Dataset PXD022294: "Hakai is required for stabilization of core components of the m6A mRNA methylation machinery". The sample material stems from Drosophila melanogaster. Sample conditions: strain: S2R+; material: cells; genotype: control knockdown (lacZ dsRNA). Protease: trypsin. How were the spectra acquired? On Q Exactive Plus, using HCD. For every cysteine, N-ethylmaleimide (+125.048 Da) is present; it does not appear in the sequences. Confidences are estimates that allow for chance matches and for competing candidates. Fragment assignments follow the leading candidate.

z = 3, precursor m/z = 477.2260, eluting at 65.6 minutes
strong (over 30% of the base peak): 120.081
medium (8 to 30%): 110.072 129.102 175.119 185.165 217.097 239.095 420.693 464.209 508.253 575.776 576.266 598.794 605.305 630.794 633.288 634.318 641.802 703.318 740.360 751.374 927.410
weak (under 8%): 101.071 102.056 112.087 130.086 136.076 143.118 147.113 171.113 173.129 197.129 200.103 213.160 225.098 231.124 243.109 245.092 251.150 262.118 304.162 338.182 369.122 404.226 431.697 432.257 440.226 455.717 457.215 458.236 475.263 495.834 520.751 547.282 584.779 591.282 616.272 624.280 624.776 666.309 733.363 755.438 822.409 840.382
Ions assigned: y1 (175.119); y3 (404.226); y4 (475.263); y5 (703.318); y6 (840.382); y6++ (420.693); y7 (927.410); y7++ (464.209); y8++ (520.751); y9++ (584.779); y10++ (641.802); b2 (262.118); y4-NH3 (458.236); y9-H2O++ (575.776); y9-NH3++ (576.266); y10-NH3++ (633.288); b2-NH3 (245.092); internal-AQ (200.103); internal-SH (225.098); internal-NQ (243.109); internal-ISH (338.182); immonium Q (101.071); immonium H (110.072); immonium R-NH3 (112.087); immonium F (120.081)
Proposed sequence: FNQISHCAQTR (0.99)
Elemental formula: C60H92N20O19S; Precursor mass error: -0.5 ppm; Bonds covered: 9 of 10; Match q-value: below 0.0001; Organism: Drosophila melanogaster